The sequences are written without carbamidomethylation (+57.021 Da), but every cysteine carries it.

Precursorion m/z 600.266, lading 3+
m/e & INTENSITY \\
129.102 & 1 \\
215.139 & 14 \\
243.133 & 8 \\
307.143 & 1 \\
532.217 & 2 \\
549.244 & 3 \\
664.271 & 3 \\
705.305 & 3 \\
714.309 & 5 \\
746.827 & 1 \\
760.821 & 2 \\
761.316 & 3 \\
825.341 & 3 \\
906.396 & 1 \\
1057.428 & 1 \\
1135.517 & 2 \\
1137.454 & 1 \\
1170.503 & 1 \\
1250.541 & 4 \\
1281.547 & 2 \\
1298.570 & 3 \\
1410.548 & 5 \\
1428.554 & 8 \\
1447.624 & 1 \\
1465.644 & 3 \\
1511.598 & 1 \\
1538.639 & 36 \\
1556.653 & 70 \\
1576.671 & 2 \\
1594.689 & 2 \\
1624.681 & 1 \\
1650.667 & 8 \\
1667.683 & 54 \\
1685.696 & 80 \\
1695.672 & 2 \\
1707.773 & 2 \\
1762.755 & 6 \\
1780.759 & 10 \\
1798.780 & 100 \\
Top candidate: LEEEQIILEDQNCK with a calcium ion in place of two protons (+37.947 Da) (unlocalised)
Probability: 90%
Source protein: Myosin-9 (MYH9, P35579) | Residues: 976-989 | Measured neutral mass: 1797.776 Da
Identified fragments: 129.102 y_1-H2O | 215.139 a_2 | 243.133 b_2 | 307.143 y_2 | 532.217 y_4-NH3 | 549.244 y_4 | 664.271 y_5 | 705.305 y_11-H2O++ | 714.309 y_11++ | 1057.428 y_8 | 1135.517 b_9 | 1170.503 y_9 | 1250.541 b_10 | 1281.547 y_10-NH3 | 1298.570 y_10 | 1538.639 y_12-H2O | 1556.653 y_12 | 1667.683 y_13-H2O | 1685.696 y_13 | 1798.780 prec

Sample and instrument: Organism: Homo sapiens. Sample conditions: strain: Jurkat T cells with Raji B cells; material: cell lysate; extract: Strep-Tactin affinity purification of PD-1 complexes. Protein cleavage by trypsin. Recorded on Orbitrap Fusion Lumos. Fragment m/z values are singly charged equivalents where a charge could be assigned, and as recorded otherwise.